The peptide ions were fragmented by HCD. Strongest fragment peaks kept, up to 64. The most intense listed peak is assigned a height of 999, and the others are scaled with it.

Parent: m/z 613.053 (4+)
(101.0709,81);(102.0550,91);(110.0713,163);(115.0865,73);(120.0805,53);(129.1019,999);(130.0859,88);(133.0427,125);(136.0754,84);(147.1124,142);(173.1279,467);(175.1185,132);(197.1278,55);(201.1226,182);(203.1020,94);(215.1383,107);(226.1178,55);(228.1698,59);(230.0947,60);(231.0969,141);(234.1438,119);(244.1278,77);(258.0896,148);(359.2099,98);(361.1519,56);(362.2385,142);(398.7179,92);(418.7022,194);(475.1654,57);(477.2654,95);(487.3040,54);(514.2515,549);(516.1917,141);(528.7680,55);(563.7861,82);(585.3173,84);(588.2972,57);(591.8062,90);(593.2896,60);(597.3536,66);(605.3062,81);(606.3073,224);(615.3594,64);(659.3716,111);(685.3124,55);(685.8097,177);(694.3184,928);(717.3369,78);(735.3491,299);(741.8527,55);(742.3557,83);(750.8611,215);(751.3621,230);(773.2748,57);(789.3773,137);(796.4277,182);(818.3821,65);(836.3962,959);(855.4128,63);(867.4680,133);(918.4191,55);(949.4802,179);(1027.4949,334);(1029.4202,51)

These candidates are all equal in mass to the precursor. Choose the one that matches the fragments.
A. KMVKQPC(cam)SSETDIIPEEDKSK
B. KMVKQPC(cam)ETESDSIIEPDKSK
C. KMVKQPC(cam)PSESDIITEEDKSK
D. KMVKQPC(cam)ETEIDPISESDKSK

Best fit: C

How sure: almost certain
Peak identities: y1-H2O = 129.1019, y7 = 836.3962, b12++ = 694.3184, y6 = 735.3491, b13++ isotope = 751.3621, y5 = 606.3073, b13++ = 750.8611, y7++ = 418.7022, y8 = 949.4802, b12-NH3++ = 685.8097, int(PC(cam)) = 258.0896, y1 = 147.1124, y3 = 362.2385, int(TE) = 231.0969, int(PSESD) = 516.1917, y14++ = 789.3773, Imm-C(cam) = 133.0427, y2 = 234.1438, int(IT) = 215.1383, b3 = 359.2099, y4 = 477.2654, int(TE-CO) = 203.1020, Imm-E = 102.0550, y1-NH3 = 130.0859, b13-H2O++ isotope = 742.3557, Imm-Q = 101.0709, y6-H2O = 717.3369, int(DK) = 244.1278, b5-H2O = 597.3536, y7-H2O = 818.3821, b5 = 615.3594, b7-NH3 = 855.4128, int(PC(cam)-CO) = 230.0947, b10++ = 593.2896, int(VK) = 228.1698, int(TEED) = 475.1654, y5-H2O = 588.2972, int(QP) = 226.1178, b12-H2O++ = 685.3124, int(IT-H2O) = 197.1278, b9++ = 528.7680, b13-H2O++ = 741.8527, b4 = 487.3040